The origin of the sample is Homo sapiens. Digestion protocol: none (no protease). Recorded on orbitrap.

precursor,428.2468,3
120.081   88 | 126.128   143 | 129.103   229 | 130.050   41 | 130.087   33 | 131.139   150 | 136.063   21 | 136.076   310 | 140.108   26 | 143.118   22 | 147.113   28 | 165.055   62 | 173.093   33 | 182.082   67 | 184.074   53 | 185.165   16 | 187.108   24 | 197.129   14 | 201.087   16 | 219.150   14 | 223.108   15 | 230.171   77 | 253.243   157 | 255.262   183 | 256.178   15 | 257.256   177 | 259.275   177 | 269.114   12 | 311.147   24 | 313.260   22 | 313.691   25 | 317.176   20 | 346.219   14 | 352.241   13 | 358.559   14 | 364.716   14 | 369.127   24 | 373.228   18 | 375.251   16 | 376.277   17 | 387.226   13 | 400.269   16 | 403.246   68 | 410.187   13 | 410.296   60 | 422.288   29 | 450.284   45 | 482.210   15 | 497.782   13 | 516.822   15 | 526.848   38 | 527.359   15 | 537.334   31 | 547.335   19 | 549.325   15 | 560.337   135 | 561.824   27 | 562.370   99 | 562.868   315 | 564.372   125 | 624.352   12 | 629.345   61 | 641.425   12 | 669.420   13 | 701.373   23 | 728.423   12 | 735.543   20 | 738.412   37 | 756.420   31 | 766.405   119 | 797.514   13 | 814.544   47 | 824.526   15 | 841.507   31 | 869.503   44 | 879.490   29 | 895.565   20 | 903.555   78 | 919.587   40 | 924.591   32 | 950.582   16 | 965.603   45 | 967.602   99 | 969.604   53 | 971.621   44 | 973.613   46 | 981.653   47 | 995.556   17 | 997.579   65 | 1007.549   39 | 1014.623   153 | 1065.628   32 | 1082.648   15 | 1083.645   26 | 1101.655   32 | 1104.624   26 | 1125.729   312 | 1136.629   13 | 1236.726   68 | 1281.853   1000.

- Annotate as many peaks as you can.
  182.082 [y_1], 269.114 [y_2], 1082.648 [y_8], 201.087 [b_2], 313.691 [b_5²⁺], 387.226 [b_6²⁺], 1014.623 [b_8], 1101.655 [b_9], 1065.628 [y_8-NH3], 756.420 [b_6-NH3], 869.503 [b_7-NH3], 1083.645 [b_9-H2O], 173.093 [a_2], 120.081 [imm(F)], 136.076 [imm(Y)]

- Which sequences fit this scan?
  AEIRRFIKSY (near certain)

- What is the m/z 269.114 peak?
  The identity of the m/z 269.114 peak is y_2: the last 2 residues (SY), charge 1+.

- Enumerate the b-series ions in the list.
  b2, b5, b6, b8 and b9.